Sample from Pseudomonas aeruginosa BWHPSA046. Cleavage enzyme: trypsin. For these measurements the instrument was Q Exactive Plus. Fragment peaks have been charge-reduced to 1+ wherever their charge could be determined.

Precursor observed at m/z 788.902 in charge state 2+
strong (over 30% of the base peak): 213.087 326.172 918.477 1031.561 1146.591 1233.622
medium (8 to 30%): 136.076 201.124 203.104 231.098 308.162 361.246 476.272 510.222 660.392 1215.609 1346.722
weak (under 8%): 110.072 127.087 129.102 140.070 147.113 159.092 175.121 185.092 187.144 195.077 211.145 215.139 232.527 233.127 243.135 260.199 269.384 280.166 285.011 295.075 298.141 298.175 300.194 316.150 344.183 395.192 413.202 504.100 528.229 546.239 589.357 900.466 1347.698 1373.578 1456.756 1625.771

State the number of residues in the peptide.
Residue count: 14.

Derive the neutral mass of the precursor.
Taking the proton mass 1.00728 off the m/z and then multiplying by 2 gives 1575.789 Da.

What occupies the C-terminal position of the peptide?
Lysine (K)

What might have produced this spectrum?
* ETISDLEEALDTLK 99%

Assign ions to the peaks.
129.10	y1-H2O
147.11	y1
187.14	internal TI-CO
201.12	internal IS
203.10	a2
213.09	b2-H2O
215.14	internal TI
231.10	b2
243.14	internal LE
260.20	y2
298.14	internal ISD-H2O
316.15	internal ISD
326.17	b3-H2O
344.18	b3
361.25	y3
413.20	b4-H2O
476.27	y4
528.23	b5-H2O
546.24	b5
589.36	y5
660.39	y6
900.47	y8-H2O
918.48	y8
1031.56	y9
1146.59	y10
1215.61	y11-H2O
1233.62	y11
1346.72	y12

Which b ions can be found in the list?
b2, b3 and b5.